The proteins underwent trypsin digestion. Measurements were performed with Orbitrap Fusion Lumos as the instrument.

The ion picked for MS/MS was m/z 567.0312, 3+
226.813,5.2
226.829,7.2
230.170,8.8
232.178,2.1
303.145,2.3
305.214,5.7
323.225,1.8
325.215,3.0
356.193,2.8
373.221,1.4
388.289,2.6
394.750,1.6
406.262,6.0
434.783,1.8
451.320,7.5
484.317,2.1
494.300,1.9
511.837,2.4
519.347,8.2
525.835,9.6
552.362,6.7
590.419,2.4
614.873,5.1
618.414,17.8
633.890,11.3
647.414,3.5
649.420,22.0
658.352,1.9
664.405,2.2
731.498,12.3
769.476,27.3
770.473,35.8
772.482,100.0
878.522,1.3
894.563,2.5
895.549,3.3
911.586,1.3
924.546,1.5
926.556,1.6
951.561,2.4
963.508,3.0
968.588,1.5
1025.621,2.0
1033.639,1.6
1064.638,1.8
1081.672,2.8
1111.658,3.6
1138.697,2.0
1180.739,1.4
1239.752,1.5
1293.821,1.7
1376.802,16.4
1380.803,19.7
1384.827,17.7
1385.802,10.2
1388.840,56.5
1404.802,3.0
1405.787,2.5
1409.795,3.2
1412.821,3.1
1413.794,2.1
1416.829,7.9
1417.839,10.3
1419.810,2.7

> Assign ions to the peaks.
intact tag 305.214
y(3)^2 325.215
y(4)-NH3^2 394.750
b(1) 406.262
y(1) 451.320
b(2) 519.347
b(6)^2 525.835
y(2) 552.362
a(3) 590.419
b(3) 618.414
y(8)^2 647.414
y(3) 649.420
b(4) 731.498
b(5) 894.563
y(5)-NH3 951.561
y(5) 968.588
b(6)-NH3 1033.639
y(6)-NH3 1064.638
y(6) 1081.672
y(7) 1180.739
y(8) 1293.821

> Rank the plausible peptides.
(+304.21)-TLVLYRPTK(+304.21) (near certain, 99%)